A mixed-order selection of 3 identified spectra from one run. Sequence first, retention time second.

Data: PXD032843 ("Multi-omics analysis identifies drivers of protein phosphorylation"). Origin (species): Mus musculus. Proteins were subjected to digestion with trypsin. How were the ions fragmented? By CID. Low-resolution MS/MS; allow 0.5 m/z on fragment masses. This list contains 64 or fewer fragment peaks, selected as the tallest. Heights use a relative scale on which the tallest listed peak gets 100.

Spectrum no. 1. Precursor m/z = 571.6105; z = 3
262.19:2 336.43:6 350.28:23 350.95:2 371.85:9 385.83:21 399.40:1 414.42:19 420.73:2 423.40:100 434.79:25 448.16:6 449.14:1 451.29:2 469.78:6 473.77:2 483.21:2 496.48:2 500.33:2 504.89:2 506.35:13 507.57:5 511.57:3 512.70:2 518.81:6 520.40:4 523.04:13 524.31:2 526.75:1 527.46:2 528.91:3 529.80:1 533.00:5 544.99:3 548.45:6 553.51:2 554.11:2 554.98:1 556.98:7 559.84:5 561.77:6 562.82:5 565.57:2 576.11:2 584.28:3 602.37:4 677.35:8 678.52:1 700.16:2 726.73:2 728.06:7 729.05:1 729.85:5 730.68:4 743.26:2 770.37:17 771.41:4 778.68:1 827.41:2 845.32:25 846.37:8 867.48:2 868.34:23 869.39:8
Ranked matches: {"[TMTpro]-EVS[Phospho]PAPATQGESR": 0.99}
Fragment ions:
448.16 → y4
845.32 → y8
423.40 → y8^2
868.34 → b5
518.81 → b7^2
602.37 → b3-H3PO4
350.28 → b4-H3PO4^2
770.37 → b5-H3PO4
385.83 → b5-H3PO4^2
469.78 → b7-H3PO4^2
520.40 → b8-H3PO4^2
584.28 → b9-H3PO4^2
677.35 → y6 or b11-H3PO4^2
449.14 → y4 isotope
771.41 → b5-H3PO4 isotope
846.37 → y8 isotope
869.39 → b5 isotope
RT (min): 10.5

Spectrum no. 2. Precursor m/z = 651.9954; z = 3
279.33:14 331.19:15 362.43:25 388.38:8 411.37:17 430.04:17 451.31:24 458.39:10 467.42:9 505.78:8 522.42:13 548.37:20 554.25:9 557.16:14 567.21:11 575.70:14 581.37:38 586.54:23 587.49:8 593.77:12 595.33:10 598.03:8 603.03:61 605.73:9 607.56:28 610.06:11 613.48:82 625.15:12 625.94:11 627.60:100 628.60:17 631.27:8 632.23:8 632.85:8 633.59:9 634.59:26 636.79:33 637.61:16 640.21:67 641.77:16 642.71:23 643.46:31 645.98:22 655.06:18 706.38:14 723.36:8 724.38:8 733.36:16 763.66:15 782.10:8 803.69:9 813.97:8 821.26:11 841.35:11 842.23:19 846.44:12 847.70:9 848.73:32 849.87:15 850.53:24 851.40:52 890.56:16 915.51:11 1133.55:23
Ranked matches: {"[TMTpro]-NEAGGLSLSPS[Phospho]PERR": 0.95}
Fragment ions:
331.19 → y2
557.16 → y4
279.33 → y4^2
724.38 → y5
821.26 → y6
411.37 → y6^2
640.21 → y11^2
548.37 → b2
733.36 → b5
846.44 → b6
467.42 → b7^2
1133.55 → b9
567.21 → b9^2
890.56 → b14^2
706.38 → y5-H2O
723.36 → y6-H3PO4
505.78 → y9-H3PO4^2
655.06 → y13-H3PO4^2
458.39 → b7-H2O^2
763.66 → b13-H3PO4^2
841.35 → b14-H3PO4^2
RT (min): 29.8

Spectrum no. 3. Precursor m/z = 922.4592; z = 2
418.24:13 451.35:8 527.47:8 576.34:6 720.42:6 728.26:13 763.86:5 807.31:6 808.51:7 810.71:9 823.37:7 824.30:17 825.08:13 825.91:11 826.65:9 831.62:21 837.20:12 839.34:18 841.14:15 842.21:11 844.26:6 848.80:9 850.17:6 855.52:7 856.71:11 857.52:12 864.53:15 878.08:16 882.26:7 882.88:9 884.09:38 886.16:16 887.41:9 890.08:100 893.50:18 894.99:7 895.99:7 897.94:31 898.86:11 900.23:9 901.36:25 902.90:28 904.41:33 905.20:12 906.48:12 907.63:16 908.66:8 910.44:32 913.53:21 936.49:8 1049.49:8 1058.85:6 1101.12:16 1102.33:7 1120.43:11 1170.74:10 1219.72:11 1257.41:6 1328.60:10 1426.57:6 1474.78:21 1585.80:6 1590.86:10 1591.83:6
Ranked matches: {"[TMTpro]-LASGSSELAVGES[Phospho]PR": 0.99}
Fragment ions:
1426.57 → y14
418.24 → b1
576.34 → b3
720.42 → b5
807.31 → b6
936.49 → b7
1049.49 → b8
1120.43 → b9
1219.72 → b10
1170.74 → y12-H3PO4
1257.41 → y13-H3PO4
1328.60 → y14-H3PO4
1474.78 → b13-H3PO4
913.53 → p-H2O^2
RT (min): 43.4